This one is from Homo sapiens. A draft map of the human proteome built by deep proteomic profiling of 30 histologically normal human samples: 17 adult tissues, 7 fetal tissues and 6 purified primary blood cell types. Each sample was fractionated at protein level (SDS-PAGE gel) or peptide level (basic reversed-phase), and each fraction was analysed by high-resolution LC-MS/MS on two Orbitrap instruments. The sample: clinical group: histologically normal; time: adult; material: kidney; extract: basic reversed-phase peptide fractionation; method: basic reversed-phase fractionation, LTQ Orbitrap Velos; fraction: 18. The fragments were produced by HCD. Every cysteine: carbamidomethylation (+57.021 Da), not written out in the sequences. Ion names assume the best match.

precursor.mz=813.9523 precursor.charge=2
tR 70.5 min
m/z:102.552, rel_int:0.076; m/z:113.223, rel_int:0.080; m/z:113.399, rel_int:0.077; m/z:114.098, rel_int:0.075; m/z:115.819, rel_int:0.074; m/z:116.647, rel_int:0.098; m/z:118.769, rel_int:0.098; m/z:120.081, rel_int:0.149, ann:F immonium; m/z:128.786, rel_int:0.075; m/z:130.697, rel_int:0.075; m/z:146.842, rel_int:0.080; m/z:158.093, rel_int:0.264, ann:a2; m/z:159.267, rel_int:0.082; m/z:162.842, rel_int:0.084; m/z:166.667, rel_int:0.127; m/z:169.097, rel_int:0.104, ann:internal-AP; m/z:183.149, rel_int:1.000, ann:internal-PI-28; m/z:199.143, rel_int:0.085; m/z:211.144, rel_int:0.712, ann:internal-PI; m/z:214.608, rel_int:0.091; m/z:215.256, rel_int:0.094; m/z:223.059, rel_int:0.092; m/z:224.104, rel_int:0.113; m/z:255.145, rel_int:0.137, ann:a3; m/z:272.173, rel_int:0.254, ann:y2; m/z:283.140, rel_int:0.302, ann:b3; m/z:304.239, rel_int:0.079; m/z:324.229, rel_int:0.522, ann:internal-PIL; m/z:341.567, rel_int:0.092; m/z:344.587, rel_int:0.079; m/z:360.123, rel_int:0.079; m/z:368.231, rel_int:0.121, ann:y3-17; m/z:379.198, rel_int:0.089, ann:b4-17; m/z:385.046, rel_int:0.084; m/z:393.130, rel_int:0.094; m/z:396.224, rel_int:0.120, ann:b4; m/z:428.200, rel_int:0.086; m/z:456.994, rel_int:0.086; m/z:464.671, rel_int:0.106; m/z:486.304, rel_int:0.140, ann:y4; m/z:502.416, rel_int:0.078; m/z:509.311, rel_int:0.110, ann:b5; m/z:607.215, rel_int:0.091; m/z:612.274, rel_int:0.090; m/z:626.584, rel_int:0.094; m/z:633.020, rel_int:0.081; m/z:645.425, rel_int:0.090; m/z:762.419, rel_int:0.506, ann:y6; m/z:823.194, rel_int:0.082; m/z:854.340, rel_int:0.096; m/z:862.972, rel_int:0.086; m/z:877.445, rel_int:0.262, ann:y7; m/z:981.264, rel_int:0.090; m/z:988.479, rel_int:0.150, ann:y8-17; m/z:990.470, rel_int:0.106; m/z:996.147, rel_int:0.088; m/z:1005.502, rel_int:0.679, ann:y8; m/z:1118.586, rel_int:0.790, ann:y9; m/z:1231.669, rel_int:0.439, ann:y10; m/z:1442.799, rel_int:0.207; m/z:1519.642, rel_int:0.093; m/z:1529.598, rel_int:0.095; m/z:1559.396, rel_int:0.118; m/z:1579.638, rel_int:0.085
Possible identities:
#1 NAPILIQDFETLPR (prob. 99%)
Calculated monoisotopic mass: 1625.8777 Da
Precursor error: +7.6 ppm
Bond coverage: 8 of 13
Measured neutral mass: 1625.890 Da
Stretches of unproven order: N1-P3, F9-E10, T11-L12, P13-R14